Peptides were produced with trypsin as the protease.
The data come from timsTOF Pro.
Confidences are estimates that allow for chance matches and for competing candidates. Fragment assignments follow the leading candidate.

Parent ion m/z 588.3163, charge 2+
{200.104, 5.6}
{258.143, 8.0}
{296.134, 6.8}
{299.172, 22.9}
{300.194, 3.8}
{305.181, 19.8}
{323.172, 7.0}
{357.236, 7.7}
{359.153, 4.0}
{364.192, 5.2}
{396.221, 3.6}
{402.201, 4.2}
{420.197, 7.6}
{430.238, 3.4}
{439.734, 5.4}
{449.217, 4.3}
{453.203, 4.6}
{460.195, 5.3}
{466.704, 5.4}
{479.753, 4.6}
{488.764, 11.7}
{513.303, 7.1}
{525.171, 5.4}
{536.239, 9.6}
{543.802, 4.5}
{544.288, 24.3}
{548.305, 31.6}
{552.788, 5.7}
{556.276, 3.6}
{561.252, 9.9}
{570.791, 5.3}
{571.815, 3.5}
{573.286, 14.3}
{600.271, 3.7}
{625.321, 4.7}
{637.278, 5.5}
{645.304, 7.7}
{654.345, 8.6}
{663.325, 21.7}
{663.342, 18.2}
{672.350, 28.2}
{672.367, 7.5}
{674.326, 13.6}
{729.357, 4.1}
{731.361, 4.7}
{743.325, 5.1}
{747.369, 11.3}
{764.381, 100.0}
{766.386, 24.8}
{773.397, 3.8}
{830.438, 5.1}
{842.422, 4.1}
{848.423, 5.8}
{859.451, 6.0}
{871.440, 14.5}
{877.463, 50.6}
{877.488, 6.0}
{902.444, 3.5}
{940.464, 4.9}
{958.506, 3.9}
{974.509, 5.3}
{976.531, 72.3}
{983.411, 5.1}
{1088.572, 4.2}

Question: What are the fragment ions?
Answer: 305.181 -> y3 +TGK | 548.305 -> y5 +KD | 663.325 -> y6 +D | 764.381 -> y7 +T | 877.463 -> y8 +I | 976.531 -> y9 +V | 488.764 -> y9²⁺ | 552.788 -> y10²⁺ +Q | 200.104 -> b2 +AQ | 299.172 -> b3 +V | 513.303 -> b5 +IT | 871.440 -> b8 +DKD | 402.201 -> y4-H2O | 859.451 -> y8-H2O | 430.238 -> y8-H2O²⁺ | 958.506 -> y9-H2O | 543.802 -> y10-H2O²⁺ | 544.288 -> y10-NH3²⁺ | 359.153 -> int DKD

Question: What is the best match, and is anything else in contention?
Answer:
1. AQVITDKDTGK: 99%

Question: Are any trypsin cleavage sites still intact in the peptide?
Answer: Total missed: 1 (after K7).

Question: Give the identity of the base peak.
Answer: m/z 764.381, ion y7, the last 7 residues (TDKDTGK), charge 1+.

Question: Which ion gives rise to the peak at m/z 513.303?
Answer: The signal at m/z 513.303 is annotated b5: the first 5 residues (AQVIT), charge 1+.